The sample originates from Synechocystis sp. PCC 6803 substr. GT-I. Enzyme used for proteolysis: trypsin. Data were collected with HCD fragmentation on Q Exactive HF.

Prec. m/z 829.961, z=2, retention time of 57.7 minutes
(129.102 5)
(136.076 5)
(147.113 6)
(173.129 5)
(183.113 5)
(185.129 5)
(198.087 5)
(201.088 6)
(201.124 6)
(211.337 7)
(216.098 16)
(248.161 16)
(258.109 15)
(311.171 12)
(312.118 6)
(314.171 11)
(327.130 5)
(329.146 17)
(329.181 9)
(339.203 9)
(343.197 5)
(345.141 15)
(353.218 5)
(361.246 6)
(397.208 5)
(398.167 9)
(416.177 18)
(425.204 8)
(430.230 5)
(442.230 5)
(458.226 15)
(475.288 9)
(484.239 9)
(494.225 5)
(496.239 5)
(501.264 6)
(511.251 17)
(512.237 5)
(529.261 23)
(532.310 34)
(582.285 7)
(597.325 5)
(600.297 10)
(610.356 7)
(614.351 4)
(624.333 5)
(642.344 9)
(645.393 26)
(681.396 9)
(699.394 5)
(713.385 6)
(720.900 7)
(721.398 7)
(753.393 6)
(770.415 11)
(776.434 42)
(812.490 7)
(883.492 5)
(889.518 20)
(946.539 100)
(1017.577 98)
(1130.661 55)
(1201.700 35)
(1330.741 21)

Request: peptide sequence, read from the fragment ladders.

The precursor appears at m/z 829.961 with charge 2+; its neutral mass is 1657.907 Da.

Take water plus a proton (19.018) as the start and read the y series from the C-terminus:
y1 147.113: +128.095 = K
y2 248.161: +101.048 = T
y3 361.246: +113.085 = L/I
y4 475.288: +114.042 = N
y5 532.310: +57.022 = G
y6 645.393: +113.083 = L/I
y7 776.434: +131.041 = M
y8 889.518: +113.084 = L/I
y9 946.539: +57.021 = G
y10 1017.577: +71.038 = A
y11 1130.661: +113.084 = L/I
y12 1201.700: +71.039 = A
y13 1330.741: +129.041 = E
Subtracting the last y ion from MH+: 328.17 = an open gap

Beginning at a proton (1.007), read the b ions from the N-terminus:
b2 201.124: +200.117 = a gap, perhaps L/I + S, or T + V
b3 329.181: +128.057 = Q
b4 458.226: +129.045 = E
b5 529.261: +71.035 = A
b6 642.344: +113.083 = L/I
b7 713.385: +71.041 = A
b9 883.492: +170.107 = a gap, perhaps A + V, or G + L/I

Putting the steps together: (200.117 Da)QEALAGLMLGNLTK. This is not a full sequence. L stands for leucine or isoleucine, which have the same mass.

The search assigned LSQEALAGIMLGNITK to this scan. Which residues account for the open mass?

LS weighs 200.116, for the gap of 200.117.
Calculated mass 1657.907 Da; observed 1657.907 Da.

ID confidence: almost certain, 99%
Marked peaks:
mz,ion
946.539,y9
1017.577,y10
1130.661,y11
776.434,y7
1201.700,y12
532.310,y5
645.393,y6
529.261,b5
1330.741,y13
889.518,y8
416.177,internal SQEA
511.251,b5-H2O
329.146,internal QEA
216.098,internal SQ
248.161,y2
458.226,b4
345.141,internal SQE
258.109,internal QE
311.171,b3-H2O
314.171,internal EAL
475.288,y4
329.181,b3
642.344,b6
721.398,y14-H2O²⁺ 13C
720.900,y14-H2O²⁺
361.246,y3
201.124,b2
201.088,internal EA
147.113,y1
501.264,a5
713.385,b7
512.237,b5-NH3
624.333,b6-H2O
173.129,a2
430.230,a4
183.113,b2-H2O
198.087,internal SQ-H2O
129.102,y1-H2O
185.129,internal AL
883.492,b9
442.230,internal QEAL
327.130,internal SQE-H2O
614.351,a6